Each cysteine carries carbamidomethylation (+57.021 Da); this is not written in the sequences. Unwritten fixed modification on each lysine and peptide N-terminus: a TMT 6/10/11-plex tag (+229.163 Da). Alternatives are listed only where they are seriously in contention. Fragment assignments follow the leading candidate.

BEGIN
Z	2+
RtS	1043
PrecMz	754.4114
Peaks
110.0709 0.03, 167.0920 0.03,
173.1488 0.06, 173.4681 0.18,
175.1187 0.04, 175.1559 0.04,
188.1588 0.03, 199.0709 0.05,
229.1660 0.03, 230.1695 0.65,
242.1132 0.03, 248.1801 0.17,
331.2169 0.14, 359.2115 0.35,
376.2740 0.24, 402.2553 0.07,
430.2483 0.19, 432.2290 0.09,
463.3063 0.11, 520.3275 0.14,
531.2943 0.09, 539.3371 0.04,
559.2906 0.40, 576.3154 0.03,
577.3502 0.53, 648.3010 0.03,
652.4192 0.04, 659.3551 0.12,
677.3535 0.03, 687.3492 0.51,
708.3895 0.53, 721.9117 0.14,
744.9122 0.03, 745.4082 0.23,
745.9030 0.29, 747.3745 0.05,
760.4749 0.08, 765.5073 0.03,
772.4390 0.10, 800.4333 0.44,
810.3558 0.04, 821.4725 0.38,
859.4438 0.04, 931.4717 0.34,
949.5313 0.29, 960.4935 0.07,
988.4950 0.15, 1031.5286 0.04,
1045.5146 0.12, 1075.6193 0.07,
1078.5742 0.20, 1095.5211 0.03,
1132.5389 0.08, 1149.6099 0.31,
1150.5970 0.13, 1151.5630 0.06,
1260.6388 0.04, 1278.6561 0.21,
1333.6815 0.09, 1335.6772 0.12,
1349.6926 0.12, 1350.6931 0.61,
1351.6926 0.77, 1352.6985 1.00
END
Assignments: 230.17 (tag ion); 331.22 (a1); 359.21 (b1); 376.27 (y1); 402.26 (a2); 430.25 (b2); 463.31 (y2); 520.33 (y3); 531.29 (a3); 559.29 (b3); 577.35 (y4); 659.36 (a4); 687.35 (b4); 708.39 (y5); 745.41 (precursor-H2O^2); 745.90 (precursor-NH3^2); 772.44 (a5); 800.43 (b5); 821.47 (y6); 931.47 (b6); 949.53 (y7); 960.49 (a7); 988.50 (b7); 1045.51 (b8); 1078.57 (y8); 1132.54 (b9); 1149.61 (y9)
Sequence: EAEQLMGGSK
Confidence: high, 99%
Modifications: only the fixed ones
Monoisotopic mass: 1506.8118 Da
Error: -2.3 ppm
Cleavages seen: 9 of 9
Species: Chaetomium thermophilum

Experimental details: Species sampled: Thermochaetoides thermophila. Digested with trypsin. Mass spectrometer: Q Exactive Plus. Fragmentation method: HCD.